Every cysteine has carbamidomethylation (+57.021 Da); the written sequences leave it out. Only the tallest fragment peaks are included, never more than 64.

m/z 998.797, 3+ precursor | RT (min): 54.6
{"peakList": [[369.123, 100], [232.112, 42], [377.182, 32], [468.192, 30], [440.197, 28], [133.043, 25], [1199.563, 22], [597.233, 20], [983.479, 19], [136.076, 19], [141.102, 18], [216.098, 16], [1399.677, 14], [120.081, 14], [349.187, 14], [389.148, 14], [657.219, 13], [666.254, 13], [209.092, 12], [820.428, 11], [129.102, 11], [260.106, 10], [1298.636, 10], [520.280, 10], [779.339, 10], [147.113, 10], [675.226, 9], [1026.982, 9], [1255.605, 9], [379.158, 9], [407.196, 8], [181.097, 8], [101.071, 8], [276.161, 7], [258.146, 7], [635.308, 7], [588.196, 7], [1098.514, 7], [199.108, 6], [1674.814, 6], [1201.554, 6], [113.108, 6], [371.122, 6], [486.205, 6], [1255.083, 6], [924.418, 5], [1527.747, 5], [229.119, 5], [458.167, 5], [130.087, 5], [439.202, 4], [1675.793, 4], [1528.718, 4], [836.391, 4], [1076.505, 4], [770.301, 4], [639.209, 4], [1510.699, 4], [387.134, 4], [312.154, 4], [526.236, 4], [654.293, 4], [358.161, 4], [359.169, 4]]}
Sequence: EPCVES(fo)LVSQYFQTVTDYGKDLMEK
Confidence in the match: 85%
Not ruled out: n/a
Modified residues: formylation on S6
Molecular formula: C131H200N30O46S2
Theoretical neutral mass: 2993.3674 Da
Matched intensity: 74%
Backbone bonds with an ion: 15 of 24
Taxon: Homo sapiens
Neutral mass: 2993.369 Da
Residues whose order the peaks leave open: E1-C3, E5-V8, S9-Y11, G19-K20, M23-E24
Fragment matches: 147.11: y(1) +K, 407.20: y(3) +ME, 520.28: y(4) +L, 635.31: y(5) +D, 820.43: y(7) +GK, 983.48: y(8) +Y, 1098.51: y(9) +D, 1199.56: y(10) +T, 1298.64: y(11) +V, 1399.68: y(12) +T, 1527.75: y(13) +Q, 1674.81: y(14) +F, 1026.98: y(17)(2+) +SQY, 1255.08: y(21)(2+), 387.13: b(3) +EPC, 486.21: b(4) +V, 129.10: y(1)-H2O, 130.09: y(1)-NH3, 258.15: y(2)-H2O, 1510.70: y(13)-NH3, 209.09: b(2)-H2O, 369.12: b(3)-H2O, 468.19: b(4)-H2O, 597.23: b(5)-H2O, 924.42: b(8)-H2O, 199.11: a(2), 216.10: internal SQ, 229.12: internal VE, 232.11: internal CV-CO, 260.11: internal CV, 349.19: internal YGK, 358.16: internal ES(fo)L, 359.17: internal FQT-H2O, 377.18: internal FQT, 389.15: internal CVE, 101.07: imm. Q, 120.08: imm. F, 133.04: imm. C(cam), 136.08: imm. Y

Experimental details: The origin of the sample is Homo sapiens. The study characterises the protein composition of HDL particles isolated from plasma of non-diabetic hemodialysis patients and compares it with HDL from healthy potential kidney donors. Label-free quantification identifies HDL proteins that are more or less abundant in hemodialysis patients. Sample details: material: HDL from plasma; clinical group: hemodialysis, non-diabetic. The peptides result from digestion with trypsin. Source instrument: Q Exactive.